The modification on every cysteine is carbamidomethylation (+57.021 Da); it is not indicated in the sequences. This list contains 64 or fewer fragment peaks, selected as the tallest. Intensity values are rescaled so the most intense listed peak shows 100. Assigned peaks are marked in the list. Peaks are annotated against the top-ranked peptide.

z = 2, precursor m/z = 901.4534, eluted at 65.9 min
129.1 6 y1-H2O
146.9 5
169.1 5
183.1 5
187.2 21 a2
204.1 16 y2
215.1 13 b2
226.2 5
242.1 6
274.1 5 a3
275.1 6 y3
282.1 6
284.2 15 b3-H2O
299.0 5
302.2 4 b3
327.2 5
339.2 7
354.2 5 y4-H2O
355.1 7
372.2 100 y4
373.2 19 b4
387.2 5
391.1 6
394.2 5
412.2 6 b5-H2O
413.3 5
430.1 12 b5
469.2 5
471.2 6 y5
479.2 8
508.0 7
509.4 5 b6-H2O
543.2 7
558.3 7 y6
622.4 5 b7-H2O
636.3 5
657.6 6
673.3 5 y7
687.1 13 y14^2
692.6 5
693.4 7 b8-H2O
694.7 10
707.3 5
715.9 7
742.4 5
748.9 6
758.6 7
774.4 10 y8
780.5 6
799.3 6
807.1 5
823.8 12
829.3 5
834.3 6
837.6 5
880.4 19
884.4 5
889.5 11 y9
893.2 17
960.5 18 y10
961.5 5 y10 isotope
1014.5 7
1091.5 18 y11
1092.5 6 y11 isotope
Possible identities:
1. TLSAGPLAMADTDSVPAGK 0.99
Elemental formula: C76H128N20O28S | Theoretical neutral mass: 1800.8928 Da | Precursor mass error: -0.3 ppm | Bonds covered: 14 of 18 | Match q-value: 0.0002 | Residues whose order the peaks leave open: T1-L2, P6-A8, G18-K19

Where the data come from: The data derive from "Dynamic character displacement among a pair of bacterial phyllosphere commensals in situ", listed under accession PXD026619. Species in the dataset: Rhizobium sp. Leaf68 and Sphingomonas sp. Leaf257. Protease: trypsin. The mass spectrometer used was Orbitrap Fusion, with HCD as the fragmentation method. Fragment m/z values are accurate only to about 0.5.